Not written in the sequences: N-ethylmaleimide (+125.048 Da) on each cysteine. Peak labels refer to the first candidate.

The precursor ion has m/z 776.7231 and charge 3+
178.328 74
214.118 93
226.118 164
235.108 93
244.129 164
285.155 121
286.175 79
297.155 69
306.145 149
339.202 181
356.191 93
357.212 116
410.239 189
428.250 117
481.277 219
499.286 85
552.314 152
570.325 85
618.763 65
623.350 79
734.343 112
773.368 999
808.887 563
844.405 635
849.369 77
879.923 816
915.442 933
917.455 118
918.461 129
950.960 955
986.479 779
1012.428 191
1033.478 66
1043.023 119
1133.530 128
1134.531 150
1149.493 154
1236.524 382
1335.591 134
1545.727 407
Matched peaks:
y13++: 773.368
y18++: 950.960
y17++: 915.442
y16++: 879.923
y19++: 986.479
y15++: 844.405
y14++: 808.887
y13+: 1545.727
y10+: 1236.524
b6-H2O+: 481.277
y8+: 1012.428
b5-H2O+: 410.239
b4-H2O+: 339.202
b3+: 244.129
b3-H2O+: 226.118
y9+: 1149.493
b7-H2O+: 552.314
y11+: 1335.591
int. AAAA: 285.155
y20++: 1043.023
b5+: 428.250
b4+: 357.212
y6+: 734.343
int. AAA: 214.118
b6+: 499.286
b7+: 570.325
int. ATL: 286.175
b8-H2O+: 623.350
y7+: 849.369
y10++: 618.763
Proposed sequence: AATLAAAAAAPLVSHYDSTQENR
Match confidence: 99%
Elemental formula: C99H158N30O35 | Theoretical neutral mass: 2327.1506 Da | Cleavages seen: 14 of 22 | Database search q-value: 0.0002 | Precursor neutral mass: 2327.147 Da

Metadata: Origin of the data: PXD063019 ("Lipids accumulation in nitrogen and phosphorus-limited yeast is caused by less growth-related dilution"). The study covers Yarrowia lipolytica and Rhodotorula toruloides. Recorded for this sample: strain: IFO0880; material: cells; method: label-free data-dependent acquisition, Orbitrap Fusion Lumos. The protein sample was treated with trypsin for digestion. Precursors were fragmented using HCD.